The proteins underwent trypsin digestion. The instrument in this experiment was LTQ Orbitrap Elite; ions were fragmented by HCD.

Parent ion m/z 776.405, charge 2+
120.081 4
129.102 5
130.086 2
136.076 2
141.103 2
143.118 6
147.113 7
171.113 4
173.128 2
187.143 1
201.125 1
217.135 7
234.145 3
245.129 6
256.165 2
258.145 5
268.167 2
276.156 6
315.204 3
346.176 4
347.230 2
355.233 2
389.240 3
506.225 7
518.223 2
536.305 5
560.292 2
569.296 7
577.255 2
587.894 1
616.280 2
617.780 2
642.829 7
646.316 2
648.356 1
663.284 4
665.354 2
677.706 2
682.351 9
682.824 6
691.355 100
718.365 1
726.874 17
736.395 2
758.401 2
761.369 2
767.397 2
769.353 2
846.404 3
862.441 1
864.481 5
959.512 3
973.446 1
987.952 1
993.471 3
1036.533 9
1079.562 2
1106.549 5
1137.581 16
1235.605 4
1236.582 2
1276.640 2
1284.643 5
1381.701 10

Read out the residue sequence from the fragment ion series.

A neutral mass of 1550.795 Da follows from the precursor at m/z 776.405 with charge 2+.

The y series goes from the C-terminus, and its starting value is water plus a proton (19.018):
y1 147.113: +128.095 = K
y2 276.156: +129.043 = E
y3 389.240: +113.084 = L/I
y4 536.305: +147.065 = F
y5 665.354: +129.049 = E
y6 736.395: +71.041 = A
y7 864.481: +128.086 = K
y9 1036.533: +172.052 = perhaps D + G (order unknown)
y10 1137.581: +101.048 = T
y11 1284.643: +147.062 = F
y12 1381.701: +97.058 = P
MH+ minus the last y ion: 170.10 = perhaps A + V, or G + L/I (order unknown)

b series (read from the N-terminus; start 1.007, a proton):
b2 171.113: +170.106 = perhaps A + V, or G + L/I (order unknown)
b3 268.167: +97.054 = P

Putting the steps together: <170.106>PFT<172.052>KAEFLEK. This is not a full sequence. Any L could be I.

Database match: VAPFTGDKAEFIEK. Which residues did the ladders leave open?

- VA: calculated 170.106, observed 170.106
- GD: calculated 172.048, observed 172.052
Whole peptide: calculated 1550.798 Da, measured 1550.795.

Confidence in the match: confident, 99%
Marked peaks:
- imm(F), 120.081
- y1-H2O+, 129.102
- y1-NH3+, 130.086
- a2+, 143.118
- y1+, 147.113
- b2+, 171.113
- int(PF-CO), 217.135
- int(PF), 245.129
- y2-H2O+, 258.145
- b3+, 268.167
- y2+, 276.156
- int(PFT), 346.176
- y3+, 389.240
- int(PFTGD), 518.223
- y4+, 536.305
- y10-H2O++, 560.292
- y10++, 569.296
- y11++, 642.829
- y5+, 665.354
- y12-H2O++, 682.351
- y12++, 691.355
- y13++, 726.874
- y6+, 736.395
- precursor-H2O++, 767.397
- y7+, 864.481
- y9+, 1036.533
- y10+, 1137.581
- y11+, 1284.643
- y12+, 1381.701